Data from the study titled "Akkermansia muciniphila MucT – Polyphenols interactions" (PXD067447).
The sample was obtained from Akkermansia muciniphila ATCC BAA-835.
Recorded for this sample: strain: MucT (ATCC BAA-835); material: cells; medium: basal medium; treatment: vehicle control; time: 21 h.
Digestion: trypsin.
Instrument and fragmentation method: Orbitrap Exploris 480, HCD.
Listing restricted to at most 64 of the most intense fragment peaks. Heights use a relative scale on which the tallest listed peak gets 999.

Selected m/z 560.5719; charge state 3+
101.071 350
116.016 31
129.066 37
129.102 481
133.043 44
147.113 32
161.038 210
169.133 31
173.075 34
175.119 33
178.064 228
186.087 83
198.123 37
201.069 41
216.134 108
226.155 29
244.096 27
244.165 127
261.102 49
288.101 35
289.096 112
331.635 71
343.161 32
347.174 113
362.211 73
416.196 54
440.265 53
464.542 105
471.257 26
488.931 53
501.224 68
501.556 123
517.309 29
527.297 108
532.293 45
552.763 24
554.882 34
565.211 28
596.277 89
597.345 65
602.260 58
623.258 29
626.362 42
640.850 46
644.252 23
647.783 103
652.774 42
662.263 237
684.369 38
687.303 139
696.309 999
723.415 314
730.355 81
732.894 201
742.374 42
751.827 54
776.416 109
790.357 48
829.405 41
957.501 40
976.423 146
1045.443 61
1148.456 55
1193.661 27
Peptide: CGQPCSKGEKPCDCPK 0.99
Formula: C66H110N20O23S4; Mass error: +0.2 ppm; Intensity explained: 62%; Bond coverage: 12 of 15; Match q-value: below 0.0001; Organism: Akkermansia muciniphila; Observed mass: 1678.694 Da
Identified fragments: 101.07: immonium Q | 129.10: y1-H2O | 133.04: a2 | 147.11: y1 | 161.04: b2 | 173.08: int. PC-CO | 186.09: int. GQ | 201.07: int. PC | 226.16: y2-H2O | 244.17: y2 | 261.10: a3 | 288.10: int. PCS | 289.10: b3 | 331.64: y6^2 | 347.17: y3 | 416.20: int. PCSK | 464.54: y13^3 | 552.76: y10^2 | 565.21: y5 | 596.28: y11^2 | 602.26: int. PCSKGE | 644.25: y6-H2O | 647.78: y12^2 | 662.26: y6 | 687.30: y13-H2O^2 | 696.31: y13^2 | 751.83: y14-NH3^2 | 790.36: y7 | 976.42: y9
Likely interfering peptide: KSPSSPASSKPVSPPAR/3 at m/z 560.64, with 175.12: y1 | 216.13: b2 | 527.30: y5 | 626.36: y6 | 723.42: y7 | 742.37: b8 | 829.41: b9 | 957.50: b10 | 1193.66: y12